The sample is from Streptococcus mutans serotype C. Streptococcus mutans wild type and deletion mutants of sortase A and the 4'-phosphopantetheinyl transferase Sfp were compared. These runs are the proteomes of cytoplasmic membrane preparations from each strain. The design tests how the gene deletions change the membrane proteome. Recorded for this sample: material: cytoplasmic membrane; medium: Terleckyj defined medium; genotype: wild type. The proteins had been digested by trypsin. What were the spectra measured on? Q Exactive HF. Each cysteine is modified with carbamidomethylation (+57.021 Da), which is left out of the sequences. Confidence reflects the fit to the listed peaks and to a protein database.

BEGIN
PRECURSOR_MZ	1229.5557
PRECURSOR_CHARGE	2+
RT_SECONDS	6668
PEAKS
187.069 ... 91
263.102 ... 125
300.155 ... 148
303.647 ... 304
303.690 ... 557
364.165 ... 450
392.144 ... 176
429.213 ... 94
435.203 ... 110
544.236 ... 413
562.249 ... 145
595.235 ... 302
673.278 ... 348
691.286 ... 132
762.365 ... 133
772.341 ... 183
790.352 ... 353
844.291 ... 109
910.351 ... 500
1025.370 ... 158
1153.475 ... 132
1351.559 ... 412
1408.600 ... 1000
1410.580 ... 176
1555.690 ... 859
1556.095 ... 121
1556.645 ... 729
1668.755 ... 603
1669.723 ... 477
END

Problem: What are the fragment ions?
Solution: 187.069 b(2); 263.102 FD internal; 300.155 b(3); 364.165 y(3); 392.144 FDE internal; 429.213 b(4)-H2O; 435.203 y(4); 544.236 b(5)-H2O; 562.249 b(5); 595.235 y(5); 673.278 b(6)-H2O; 691.286 b(6); 762.365 a(7); 772.341 b(7)-H2O; 790.352 b(7); 910.351 y(7); 1025.370 y(8); 1153.475 y(9); 1351.559 y(11); 1408.600 y(12); 1555.690 y(13); 1668.755 y(14)

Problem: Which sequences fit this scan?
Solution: EGLFDEVIFGPTKDWECACGK
Match probability: 0.99

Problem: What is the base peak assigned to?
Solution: m/z 1408.600 is y(12): the last 12 residues (GPTKDWECACGK), charge 1+.

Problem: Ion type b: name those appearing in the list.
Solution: b2, b3, b5, b6 and b7.

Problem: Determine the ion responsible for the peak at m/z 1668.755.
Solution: m/z: 1668.755 | Ion: y(14) | Description: the last 14 residues (IFGPTKDWECACGK), charge 1+